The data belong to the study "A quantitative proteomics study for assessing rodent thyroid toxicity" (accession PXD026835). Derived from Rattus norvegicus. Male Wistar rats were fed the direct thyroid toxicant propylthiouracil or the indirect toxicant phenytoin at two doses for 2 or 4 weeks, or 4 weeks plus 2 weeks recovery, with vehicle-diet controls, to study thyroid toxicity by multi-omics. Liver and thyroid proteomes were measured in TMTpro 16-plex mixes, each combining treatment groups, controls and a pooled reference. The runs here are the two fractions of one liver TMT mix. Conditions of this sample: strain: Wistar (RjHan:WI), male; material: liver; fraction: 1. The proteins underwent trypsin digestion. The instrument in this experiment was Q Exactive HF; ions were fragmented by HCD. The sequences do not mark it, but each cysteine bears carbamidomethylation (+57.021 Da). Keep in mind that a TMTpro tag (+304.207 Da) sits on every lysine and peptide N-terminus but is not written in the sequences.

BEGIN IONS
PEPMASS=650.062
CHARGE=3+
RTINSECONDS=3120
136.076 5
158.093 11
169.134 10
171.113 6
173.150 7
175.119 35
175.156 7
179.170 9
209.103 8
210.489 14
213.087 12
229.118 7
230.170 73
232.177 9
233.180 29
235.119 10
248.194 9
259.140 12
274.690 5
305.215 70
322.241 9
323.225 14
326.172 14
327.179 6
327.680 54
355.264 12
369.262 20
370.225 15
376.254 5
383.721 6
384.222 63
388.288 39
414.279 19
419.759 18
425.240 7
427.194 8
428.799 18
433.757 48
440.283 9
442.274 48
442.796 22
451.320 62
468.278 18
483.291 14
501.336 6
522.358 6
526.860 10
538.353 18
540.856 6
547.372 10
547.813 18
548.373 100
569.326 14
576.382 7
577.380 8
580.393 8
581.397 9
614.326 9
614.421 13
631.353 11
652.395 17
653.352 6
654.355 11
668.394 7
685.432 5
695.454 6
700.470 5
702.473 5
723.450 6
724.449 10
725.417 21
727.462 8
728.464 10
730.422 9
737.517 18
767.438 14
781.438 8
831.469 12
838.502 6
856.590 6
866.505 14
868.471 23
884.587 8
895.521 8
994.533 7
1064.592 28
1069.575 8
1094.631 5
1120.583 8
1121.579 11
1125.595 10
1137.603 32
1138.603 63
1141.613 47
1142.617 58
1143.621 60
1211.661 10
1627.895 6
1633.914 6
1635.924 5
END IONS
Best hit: KFPVSENSK (confidence 0.90)
Mods: only the fixed ones | Chemical formula: C70[13C]21H149N15[15N]6O24 | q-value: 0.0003 | Source protein: Nicotinamide phosphoribosyltransferase (Nampt, Q80Z29) | Location: 331-339 | Species: Rattus norvegicus | Precursor neutral mass: 1947.164 Da | Order taken from the database: P3-V4
Marked peaks: intact tag at 305.215, b1^2 at 369.262, b2^2 at 442.796, y1 at 451.320, y2 at 538.353, b4^2 at 540.856, y3 at 652.395, b1 at 737.517, y4 at 781.438, a2 at 856.590, y5 at 868.471, b2 at 884.587, y7 at 1064.592, y8 at 1211.661